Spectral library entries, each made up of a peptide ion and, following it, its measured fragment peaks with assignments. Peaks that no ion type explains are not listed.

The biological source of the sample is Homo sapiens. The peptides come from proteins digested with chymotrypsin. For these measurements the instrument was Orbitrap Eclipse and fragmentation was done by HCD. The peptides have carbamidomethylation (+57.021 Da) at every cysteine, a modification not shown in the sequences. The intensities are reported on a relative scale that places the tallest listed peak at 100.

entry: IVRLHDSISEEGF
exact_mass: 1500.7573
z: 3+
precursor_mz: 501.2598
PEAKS
120.081/100% (imm(F))
166.086/85% (y1)
173.129/22% (internal SI-CO)
185.165/15% (a2)
189.088/7% (internal SE-CO)
201.123/19% (internal SI)
205.097/18% (y2-H2O)
213.160/10% (b2)
217.083/12% (internal SE)
223.108/27% (y2)
367.721/19% (b6 2+)
369.260/7% (b3)
402.230/21% (b7-H2O 2+)
411.237/50% (b7 2+)
467.779/9% (b8 2+)
511.297/22% (b9 2+)
566.813/12% (b10-H2O 2+)
575.819/12% (b10 2+)
619.406/10% (b5)
734.437/19% (b6)
803.456/8% (b7-H2O)
821.468/25% (b7)
906.559/17% (a8)
934.557/15% (b8)
1003.572/7% (b9-H2O)
$$$$
Est. probability: 99%

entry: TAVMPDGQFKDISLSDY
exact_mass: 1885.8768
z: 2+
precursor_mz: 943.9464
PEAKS
120.080/6% (imm(F))
136.075/12% (imm(Y))
145.097/14% (a2)
155.081/6% (b2-H2O)
173.092/85% (b2)
173.128/8% (internal IS-CO)
182.080/17% (y1)
186.087/5% (internal GQ)
201.123/8% (internal IS)
203.065/12% (internal SD)
213.087/7% (internal PD)
272.160/100% (b3)
297.108/11% (y2)
384.141/6% (y3)
398.167/13% (internal PDGQ)
545.235/12% (internal PDGQF)
673.329/12% (internal PDGQFK)
799.373/6% (y14-H2O 2+)
940.471/9% (y8)
1190.557/9% (b11)
1272.615/9% (y11)
1303.623/18% (b12)
1467.683/6% (y13-NH3)
1484.693/36% (y13)
$$$$
Est. probability: 99%

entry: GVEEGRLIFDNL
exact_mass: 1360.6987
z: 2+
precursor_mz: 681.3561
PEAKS
120.080/100% (imm(F))
129.102/37% (a2)
132.102/8% (y1)
157.097/19% (b2)
229.118/15% (y2-NH3)
246.144/12% (y2)
628.306/9% (b6)
741.385/11% (b7)
826.480/15% (a8)
854.471/40% (b8)
947.522/11% (y8)
1001.524/22% (b9)
1059.530/6% (y9-NH3)
1076.557/16% (y9)
1116.569/38% (b10)
1188.582/7% (y10-NH3)
1205.619/15% (y10)
1230.601/10% (b11)
$$$$
Est. probability: 99%